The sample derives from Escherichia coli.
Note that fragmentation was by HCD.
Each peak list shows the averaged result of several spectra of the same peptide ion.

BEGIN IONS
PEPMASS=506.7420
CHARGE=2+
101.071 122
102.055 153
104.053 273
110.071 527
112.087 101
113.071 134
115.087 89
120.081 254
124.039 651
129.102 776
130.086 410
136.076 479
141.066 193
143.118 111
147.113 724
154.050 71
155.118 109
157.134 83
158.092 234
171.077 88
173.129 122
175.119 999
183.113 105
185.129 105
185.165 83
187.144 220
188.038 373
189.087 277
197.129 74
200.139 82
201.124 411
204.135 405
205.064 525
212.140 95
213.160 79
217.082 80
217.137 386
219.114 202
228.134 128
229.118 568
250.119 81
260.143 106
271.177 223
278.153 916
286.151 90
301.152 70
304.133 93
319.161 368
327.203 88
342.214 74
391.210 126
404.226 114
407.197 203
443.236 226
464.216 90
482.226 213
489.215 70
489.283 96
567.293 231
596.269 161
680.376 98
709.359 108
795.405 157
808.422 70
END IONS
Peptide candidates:
1) GM(ox)VLNYN(deam)GK, almost certain
Modified residues: oxidation on M2 and deamidation on N7; Elemental formula: C43H69N11O15S; Share of listed intensity explained: 34%; Protein's organism: Escherichia coli
Peak annotations: {"imm M": 104.053, "y1-18": 129.102, "y1-17": 130.086, "imm Y": 136.076, "b2-64": 141.066, "y1": 147.113, "y2": 204.135, "b2": 205.064, "y3-18": 301.152, "b3": 304.133, "y3": 319.161, "int(VLN)": 327.203, "y4-18": 464.216, "y4": 482.226, "y5": 596.269, "y6": 709.359, "y7": 808.422}